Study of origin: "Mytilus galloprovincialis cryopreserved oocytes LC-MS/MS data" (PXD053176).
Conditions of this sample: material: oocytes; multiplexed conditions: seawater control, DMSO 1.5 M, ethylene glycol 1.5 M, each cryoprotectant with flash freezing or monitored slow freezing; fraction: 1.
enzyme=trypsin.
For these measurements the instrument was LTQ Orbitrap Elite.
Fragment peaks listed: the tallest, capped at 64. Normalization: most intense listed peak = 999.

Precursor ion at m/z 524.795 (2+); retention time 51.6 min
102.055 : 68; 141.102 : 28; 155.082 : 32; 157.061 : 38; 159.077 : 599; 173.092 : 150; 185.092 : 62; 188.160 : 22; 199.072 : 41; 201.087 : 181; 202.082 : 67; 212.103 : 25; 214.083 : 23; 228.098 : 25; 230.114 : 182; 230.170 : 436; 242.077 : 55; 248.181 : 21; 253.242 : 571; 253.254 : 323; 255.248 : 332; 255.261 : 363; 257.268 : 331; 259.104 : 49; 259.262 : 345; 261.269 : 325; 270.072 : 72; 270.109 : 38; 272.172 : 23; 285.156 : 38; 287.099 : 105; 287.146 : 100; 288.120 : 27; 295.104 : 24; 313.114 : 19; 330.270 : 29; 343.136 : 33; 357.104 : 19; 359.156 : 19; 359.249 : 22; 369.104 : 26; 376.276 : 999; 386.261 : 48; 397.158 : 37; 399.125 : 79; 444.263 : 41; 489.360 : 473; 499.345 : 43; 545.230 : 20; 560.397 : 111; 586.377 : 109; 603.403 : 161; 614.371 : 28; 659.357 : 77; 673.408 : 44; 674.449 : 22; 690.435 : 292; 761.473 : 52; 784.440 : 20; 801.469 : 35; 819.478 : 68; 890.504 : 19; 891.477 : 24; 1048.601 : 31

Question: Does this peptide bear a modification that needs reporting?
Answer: Yes, record a TMT 6/10/11-plex tag on K8.

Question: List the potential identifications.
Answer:
1. SAAESNLK(tmt)	99%

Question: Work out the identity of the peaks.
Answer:
mz,ion
376.276,y1+
159.077,b2+
489.360,y2+
230.170,intact tag
690.435,y4+
230.114,b3+
603.403,y3+
586.377,y3-NH3+
102.055,E immonium
819.478,y5+
673.408,y4-NH3+
270.109,internal AES-H2O
801.469,y5-H2O+
288.120,internal AES
212.103,b3-H2O+
359.249,y1-NH3+
359.156,b4+

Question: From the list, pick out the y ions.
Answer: y1, y2, y3, y4 and y5.

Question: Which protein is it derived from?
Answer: aldehyde dehydrogenase (NAD(+)) (MGAL_10B044664, A0A8B6CHV9), residues 126 to 133.

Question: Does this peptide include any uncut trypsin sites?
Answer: Missed cleavages: none.

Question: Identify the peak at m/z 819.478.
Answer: It is y5+ at m/z 819.478: the last 5 residues (ESNLK), charge 1+.